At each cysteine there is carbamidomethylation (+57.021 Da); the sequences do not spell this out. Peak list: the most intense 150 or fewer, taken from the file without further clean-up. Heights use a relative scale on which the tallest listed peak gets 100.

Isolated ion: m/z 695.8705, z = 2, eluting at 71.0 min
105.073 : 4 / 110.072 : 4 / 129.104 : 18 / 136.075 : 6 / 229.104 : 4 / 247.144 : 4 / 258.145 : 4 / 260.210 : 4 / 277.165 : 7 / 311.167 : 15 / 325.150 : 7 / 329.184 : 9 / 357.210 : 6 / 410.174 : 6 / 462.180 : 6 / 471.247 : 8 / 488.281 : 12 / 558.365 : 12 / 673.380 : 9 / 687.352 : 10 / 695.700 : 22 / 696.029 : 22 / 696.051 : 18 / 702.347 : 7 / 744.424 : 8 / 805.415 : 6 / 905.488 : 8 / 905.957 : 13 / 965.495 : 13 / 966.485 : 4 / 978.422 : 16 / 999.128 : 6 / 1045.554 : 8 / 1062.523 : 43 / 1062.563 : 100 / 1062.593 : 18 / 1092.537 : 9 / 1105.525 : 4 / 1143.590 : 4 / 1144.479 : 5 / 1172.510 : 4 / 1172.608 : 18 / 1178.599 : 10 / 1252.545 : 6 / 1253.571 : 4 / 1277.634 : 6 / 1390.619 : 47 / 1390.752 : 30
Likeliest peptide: LSQPSNYLNNLK
Assignment confidence: 0.90
Elemental formula: C61H99N17O20
Error: +0.9 ppm
Bonds covered: 4 of 11
Measured neutral mass: 1389.726 Da
Order not fixed by the main ion series: S2-Q3, S5-L8, N9-K12
Labelled peaks: 488.281 [y4], 965.495 [y8], 1062.563 [y9], 1277.634 [y11], 329.184 [b3], 357.210 [y3-NH3], 471.247 [y4-NH3], 1172.608 [y10-H2O], 311.167 [b3-H2O], 687.352 [precursor-NH3^2], 136.075 [imm Y]

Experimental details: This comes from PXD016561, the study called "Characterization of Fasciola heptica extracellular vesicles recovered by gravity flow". Organism(s): Fasciola hepatica. The study characterises the protein cargo of extracellular vesicles released in vitro by adult Fasciola hepatica and isolated by a gravity flow dialysis method, comparing it with vesicles from differential centrifugation, and tests their immunomodulatory effects on murine dendritic cells. The deposited data are a shotgun proteomics identification of the gravity-flow vesicles. Experimental condition: material: extracellular vesicles from excretory-secretory products; time: adult stage, 5 h culture; extract: gravity flow dialysis isolation. Enzyme: trypsin.